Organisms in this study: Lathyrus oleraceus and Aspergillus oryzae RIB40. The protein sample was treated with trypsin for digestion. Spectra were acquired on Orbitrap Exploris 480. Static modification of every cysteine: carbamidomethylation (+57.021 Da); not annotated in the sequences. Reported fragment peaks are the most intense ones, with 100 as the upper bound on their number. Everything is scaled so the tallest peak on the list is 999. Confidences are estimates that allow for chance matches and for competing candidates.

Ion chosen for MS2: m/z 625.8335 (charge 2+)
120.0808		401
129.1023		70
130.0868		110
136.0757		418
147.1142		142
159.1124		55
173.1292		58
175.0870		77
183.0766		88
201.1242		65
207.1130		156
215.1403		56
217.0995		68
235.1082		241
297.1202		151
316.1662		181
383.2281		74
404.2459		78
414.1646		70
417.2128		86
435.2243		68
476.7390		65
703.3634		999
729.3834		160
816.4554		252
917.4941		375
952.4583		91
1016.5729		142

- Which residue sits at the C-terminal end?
  K, that is, lysine.

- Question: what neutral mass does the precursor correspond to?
  Using (m/z − 1.00728) × 2, the mass is 1249.652 Da.

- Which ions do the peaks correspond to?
  147.1142 -> y1, 404.2459 -> y4, 703.3634 -> y7, 816.4554 -> y8, 917.4941 -> y9, 1016.5729 -> y10, 235.1082 -> b2, 435.2243 -> b4, 129.1023 -> y1-H2O, 130.0868 -> y1-NH3, 217.0995 -> b2-H2O, 316.1662 -> b3-H2O, 417.2128 -> b4-H2O, 207.1130 -> a2, 173.1292 -> int. VT-CO, 201.1242 -> int. VT, 215.1403 -> int. TL, 120.0808 -> imm(F)

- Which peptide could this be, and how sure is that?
  - FSVTLPSDLGSK (firm, 99%)

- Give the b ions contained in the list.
  b2 and b4.